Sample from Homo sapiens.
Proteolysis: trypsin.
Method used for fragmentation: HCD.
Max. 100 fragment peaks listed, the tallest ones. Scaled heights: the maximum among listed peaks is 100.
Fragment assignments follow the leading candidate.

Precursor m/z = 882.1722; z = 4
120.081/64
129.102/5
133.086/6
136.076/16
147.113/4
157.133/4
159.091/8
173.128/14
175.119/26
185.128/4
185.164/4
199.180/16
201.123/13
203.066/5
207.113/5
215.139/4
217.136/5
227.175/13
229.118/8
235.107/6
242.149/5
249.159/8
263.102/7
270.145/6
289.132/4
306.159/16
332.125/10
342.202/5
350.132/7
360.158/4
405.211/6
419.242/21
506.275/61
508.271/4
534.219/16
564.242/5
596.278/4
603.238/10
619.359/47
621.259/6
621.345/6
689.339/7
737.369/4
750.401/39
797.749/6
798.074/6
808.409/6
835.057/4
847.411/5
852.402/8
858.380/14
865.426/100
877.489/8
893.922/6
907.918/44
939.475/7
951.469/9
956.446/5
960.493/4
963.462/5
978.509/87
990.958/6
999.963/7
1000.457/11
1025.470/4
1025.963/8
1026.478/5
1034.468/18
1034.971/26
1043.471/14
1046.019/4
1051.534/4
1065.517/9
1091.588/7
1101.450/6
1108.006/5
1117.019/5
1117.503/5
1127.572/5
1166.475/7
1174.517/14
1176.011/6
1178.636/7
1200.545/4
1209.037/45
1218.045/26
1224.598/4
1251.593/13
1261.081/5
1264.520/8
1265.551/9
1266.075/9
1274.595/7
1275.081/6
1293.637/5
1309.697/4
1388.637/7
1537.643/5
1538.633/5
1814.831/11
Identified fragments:
* 120.08 = immonium F
* 136.08 = immonium Y
* 159.09 = immonium W
* 173.13 = internal-SI-CO
* 175.12 = y1
* 199.18 = internal-IL-CO
* 201.12 = internal-SI
* 203.07 = internal-DS
* 207.11 = internal-SF-CO
* 227.18 = internal-IL
* 229.12 = internal-LD
* 235.11 = internal-SF
* 249.16 = a2
* 263.10 = internal-FD
* 289.13 = y2-NH3
* 306.16 = y2
* 332.13 = internal-SFD-H2O
* 342.20 = internal-ILD
* 350.13 = internal-SFD
* 360.16 = internal-LDM
* 405.21 = b3
* 419.24 = y3
* 506.28 = y4
* 534.22 = internal-PSSFD
* 564.24 = internal-PDHDV
* 619.36 = y5
* 689.34 = b5
* 750.40 = y6
* 847.41 = y7-H2O
* 852.40 = b6
* 858.38 = b13++
* 865.43 = y7
* 907.92 = b14++
* 951.47 = b7
* 956.45 = b15++
* 960.49 = y8-H2O
* 963.46 = y17++
* 978.51 = y8
* 990.96 = b16-H2O++
* 999.96 = b16++
* 1000.46 = b16++ 13C
* 1034.47 = b17-H2O++
* 1034.97 = b17-NH3++
* 1043.47 = b17++
* 1065.52 = b8
* 1091.59 = y9
* 1108.01 = b18-H2O++
* 1117.02 = b18++
* 1174.52 = b19++
* 1178.64 = y10
* 1209.04 = b20-H2O++
* 1218.05 = b20++
* 1251.59 = b9
* 1266.08 = b21-NH3++
* 1274.60 = b21++
* 1293.64 = y11
* 1388.64 = b23++
* 1814.83 = b14
Call: LYQFHYVNWPDHDVPSSFDSILDMISLMR
Certainty: very high
Modifications: none; Chemical formula: C162H233N39O46S2; Calculated mass: 3524.6533 Da; Share of listed intensity explained: 81%; Bond coverage: 23 of 28; Source protein: Tyrosine-protein phosphatase non-receptor type 12 (PTPN12, Q05209); Organism: Homo sapiens; Measured neutral mass: 3524.660 Da